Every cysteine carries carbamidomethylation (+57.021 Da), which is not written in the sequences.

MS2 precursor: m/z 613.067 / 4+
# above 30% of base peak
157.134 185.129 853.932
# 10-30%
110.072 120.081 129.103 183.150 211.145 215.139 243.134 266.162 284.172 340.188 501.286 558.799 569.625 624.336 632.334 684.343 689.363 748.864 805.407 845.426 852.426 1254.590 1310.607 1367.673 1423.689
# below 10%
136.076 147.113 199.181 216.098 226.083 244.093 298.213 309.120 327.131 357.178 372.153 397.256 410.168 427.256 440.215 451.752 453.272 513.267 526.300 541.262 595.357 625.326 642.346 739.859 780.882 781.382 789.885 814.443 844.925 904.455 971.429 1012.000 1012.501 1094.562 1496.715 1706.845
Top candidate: ALIENTTPLELCNKYYEIHK
P(correct): 99%
Theoretical neutral mass: 2448.2359 Da
Backbone bonds with an ion: 16 of 19
Observed mass: 2448.239 Da
Order taken from the database: A1-L2, N5-T6, N13-K14
Explained peaks: 147.113 = y1, 284.172 = y2, 397.256 = y3, 526.300 = y4, 689.363 = y5, 852.426 = y6, 1094.562 = y8, 1254.590 = y9, 1367.673 = y10, 684.343 = y10++, 1496.715 = y11, 748.864 = y11++, 805.407 = y12++, 1706.845 = y13, 853.932 = y13++, 569.625 = y13+++, 904.455 = y14++, 1012.000 = y16++, 185.129 = b2, 298.213 = b3, 427.256 = b4, 642.346 = b6, 129.103 = y1-H2O, 266.162 = y2-H2O, 739.859 = y11-H2O++, 844.925 = y13-H2O++, 845.426 = y13-NH3++, 624.336 = b6-H2O, 625.326 = b6-NH3, 157.134 = a2, 183.150 = int PL-CO, 211.145 = int PL, 215.139 = int IE-CO, 216.098 = int NT, 226.083 = int EN-H2O, 243.134 = int IE, 244.093 = int EN, 327.131 = int YY, 340.188 = int PLE, 357.178 = int IEN, 453.272 = int PLEL, 110.072 = imm. H, 136.076 = imm. Y, 1012.501 = y16++ iso1

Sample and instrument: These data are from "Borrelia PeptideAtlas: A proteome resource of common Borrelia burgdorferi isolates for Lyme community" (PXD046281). The sample derives from Borreliella burgdorferi. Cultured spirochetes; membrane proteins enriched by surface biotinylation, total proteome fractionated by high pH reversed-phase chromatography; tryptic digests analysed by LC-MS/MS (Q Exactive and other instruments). Sample details: run type: fraction series; strain: B31-5A4; extract: total proteome, high pH reversed-phase fractionation; fraction: fraction 7.